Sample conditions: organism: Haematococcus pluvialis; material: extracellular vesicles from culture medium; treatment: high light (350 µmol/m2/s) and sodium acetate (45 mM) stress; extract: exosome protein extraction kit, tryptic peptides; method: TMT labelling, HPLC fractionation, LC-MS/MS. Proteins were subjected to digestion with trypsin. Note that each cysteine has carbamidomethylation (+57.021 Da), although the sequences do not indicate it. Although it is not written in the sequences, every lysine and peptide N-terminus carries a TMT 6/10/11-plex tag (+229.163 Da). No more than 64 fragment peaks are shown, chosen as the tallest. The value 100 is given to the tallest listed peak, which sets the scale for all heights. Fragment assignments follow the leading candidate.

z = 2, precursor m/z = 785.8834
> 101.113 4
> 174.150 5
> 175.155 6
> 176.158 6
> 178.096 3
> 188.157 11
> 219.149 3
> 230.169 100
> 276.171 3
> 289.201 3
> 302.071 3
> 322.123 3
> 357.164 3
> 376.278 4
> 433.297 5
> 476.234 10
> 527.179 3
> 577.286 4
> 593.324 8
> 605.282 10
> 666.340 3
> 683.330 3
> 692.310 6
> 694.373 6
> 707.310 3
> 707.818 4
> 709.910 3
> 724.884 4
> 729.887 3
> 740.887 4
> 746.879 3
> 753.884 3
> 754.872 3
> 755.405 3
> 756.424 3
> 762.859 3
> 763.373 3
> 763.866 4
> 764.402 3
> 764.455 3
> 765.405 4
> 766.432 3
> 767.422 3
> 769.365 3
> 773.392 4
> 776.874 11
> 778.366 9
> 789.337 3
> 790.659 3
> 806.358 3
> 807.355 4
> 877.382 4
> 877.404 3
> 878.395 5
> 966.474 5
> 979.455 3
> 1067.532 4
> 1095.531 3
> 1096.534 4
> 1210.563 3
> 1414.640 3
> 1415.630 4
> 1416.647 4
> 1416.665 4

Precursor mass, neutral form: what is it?
The expression (m/z − 1.00728) × 2 evaluates to 1569.752 Da.

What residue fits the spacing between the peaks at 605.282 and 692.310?
The residue mass of serine (S) is 87.032, which matches the gap of 87.028.

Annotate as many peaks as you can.
376.28 [y1 +K], 433.30 [y2 +G], 593.32 [y3 +C], 694.37 [y4 +T], 765.41 [y5 +A], 966.47 [y7 +SN], 1095.53 [y8 +E], 1210.56 [y9 +D], 476.23 [b2 +MD], 605.28 [b3 +E], 692.31 [b4 +S], 806.36 [b5 +N], 877.38 [b6 +A], 789.34 [b5-NH3], 577.29 [a3], 776.87 [precursor-H2O 2+], 230.17 [intact tag]

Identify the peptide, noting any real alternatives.
MDESNATCGK
Chance of being right: 99%

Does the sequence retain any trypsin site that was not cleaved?
No, none.